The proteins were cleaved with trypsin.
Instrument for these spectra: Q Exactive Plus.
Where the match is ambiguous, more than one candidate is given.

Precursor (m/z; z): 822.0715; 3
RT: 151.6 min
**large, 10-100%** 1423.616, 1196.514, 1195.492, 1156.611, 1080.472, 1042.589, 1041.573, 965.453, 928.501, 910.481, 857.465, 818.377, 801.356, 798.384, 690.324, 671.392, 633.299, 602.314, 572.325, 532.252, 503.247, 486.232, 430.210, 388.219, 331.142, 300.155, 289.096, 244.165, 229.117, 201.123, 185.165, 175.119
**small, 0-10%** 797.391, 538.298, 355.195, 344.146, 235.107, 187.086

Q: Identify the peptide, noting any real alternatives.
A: {"KLAGAMVWALDLDDFQGTC[+57.0215]QPK": "near certain"}

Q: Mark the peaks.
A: 244.165 (y2); 532.252 (y4); 633.299 (y5); 690.324 (y6); 818.377 (y7); 965.453 (y8); 1080.472 (y9); 1195.492 (y10); 1423.616 (y12); 572.325 (b6); 671.392 (b7); 857.465 (b8); 928.501 (b9); 1041.573 (b10); 1156.611 (b11); 355.195 (y3-NH3); 801.356 (y7-NH3); 910.481 (b9-H2O); 201.123 (int. LD-CO); 229.117 (int. LD); 289.096 (int. C[+57.0215]Q); 300.155 (int. ALD); 331.142 (int. AGAM); 486.232 (int. WALD)

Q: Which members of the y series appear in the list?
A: y2, y4, y5, y6, y7, y8, y9, y10 and y12.

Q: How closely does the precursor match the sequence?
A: The calculated m/z equals 822.0715; accordingly, the error equals 0.0 ppm.